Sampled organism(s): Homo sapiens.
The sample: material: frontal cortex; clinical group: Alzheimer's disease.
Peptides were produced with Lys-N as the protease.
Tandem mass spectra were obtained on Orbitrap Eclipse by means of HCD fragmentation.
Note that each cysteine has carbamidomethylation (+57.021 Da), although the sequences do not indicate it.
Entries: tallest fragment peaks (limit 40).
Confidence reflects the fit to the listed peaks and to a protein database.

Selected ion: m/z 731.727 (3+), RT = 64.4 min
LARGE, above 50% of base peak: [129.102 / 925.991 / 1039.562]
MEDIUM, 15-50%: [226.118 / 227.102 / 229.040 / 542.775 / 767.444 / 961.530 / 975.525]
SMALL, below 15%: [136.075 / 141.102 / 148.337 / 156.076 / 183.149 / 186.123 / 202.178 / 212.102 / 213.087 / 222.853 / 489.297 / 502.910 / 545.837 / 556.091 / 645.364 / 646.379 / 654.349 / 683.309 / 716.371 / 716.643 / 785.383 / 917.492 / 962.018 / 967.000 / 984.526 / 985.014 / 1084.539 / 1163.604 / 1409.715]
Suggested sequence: KKANPDLPILIRECSDVQP
Match confidence: fairly high
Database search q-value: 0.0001 | Order not fixed by the main ion series: A3-D6, P8-I9, I11-D16
Explained peaks:
129.102 → b2(2+)
654.349 → b6
767.444 → b7
489.297 → b9(2+)
545.837 → b10(2+)
925.991 → b16(2+)
975.525 → b17(2+)
1039.562 → b18(2+)
226.118 → y2-H2O
227.102 → y2-NH3
1409.715 → y12-NH3
917.492 → b16-NH3(2+)
967.000 → b17-NH3(2+)
212.102 → internal NP
213.087 → internal PD